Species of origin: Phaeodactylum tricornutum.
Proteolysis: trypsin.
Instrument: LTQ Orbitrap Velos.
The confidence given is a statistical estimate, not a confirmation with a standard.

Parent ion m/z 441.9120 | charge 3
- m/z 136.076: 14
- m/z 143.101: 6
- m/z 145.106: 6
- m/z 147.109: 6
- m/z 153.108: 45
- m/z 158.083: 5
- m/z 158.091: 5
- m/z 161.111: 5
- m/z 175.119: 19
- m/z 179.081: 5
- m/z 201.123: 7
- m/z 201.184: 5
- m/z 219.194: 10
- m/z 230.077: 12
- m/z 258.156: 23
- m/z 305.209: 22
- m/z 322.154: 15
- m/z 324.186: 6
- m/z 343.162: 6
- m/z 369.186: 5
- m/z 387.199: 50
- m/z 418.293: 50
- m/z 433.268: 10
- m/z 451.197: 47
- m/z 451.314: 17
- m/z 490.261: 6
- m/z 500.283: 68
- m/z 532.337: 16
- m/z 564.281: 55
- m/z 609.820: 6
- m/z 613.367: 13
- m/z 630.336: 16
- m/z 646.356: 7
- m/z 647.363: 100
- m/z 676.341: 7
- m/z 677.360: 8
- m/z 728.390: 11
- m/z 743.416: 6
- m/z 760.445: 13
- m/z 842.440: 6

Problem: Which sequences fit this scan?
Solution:
1. [iTRAQ8plex]-LNDLIEM[Oxidation]R [99%]

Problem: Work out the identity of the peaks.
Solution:
| m/z | ion |
|---|---|
| 158.091 | y1-NH3+ |
| 175.119 | y1+ |
| 230.077 | internal ND |
| 258.156 | y2-CH4SO+ |
| 305.209 | whole tag |
| 322.154 | y2+ |
| 343.162 | internal NDL |
| 387.199 | y3-CH4SO+ |
| 418.293 | b1+ |
| 451.197 | y3+ |
| 500.283 | y4-CH4SO+ |
| 532.337 | b2+ |
| 564.281 | y4+ |
| 613.367 | y5-CH4SO+ |
| 630.336 | b3-NH3+ |
| 647.363 | b3+ |
| 677.360 | y5+ |
| 728.390 | y6-CH4SO+ |
| 743.416 | b4-NH3+ |
| 760.445 | b4+ |

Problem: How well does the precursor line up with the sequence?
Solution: The calculated value is m/z 441.9130, and the resulting error is -2.2 ppm.

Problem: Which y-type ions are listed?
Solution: y1, y2, y3, y4 and y5.

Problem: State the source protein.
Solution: RNA helicase (PTTT1_LOCUS30319, A0A8J9S9X0), residues 273 to 280.

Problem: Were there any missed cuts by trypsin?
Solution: Zero missed sites.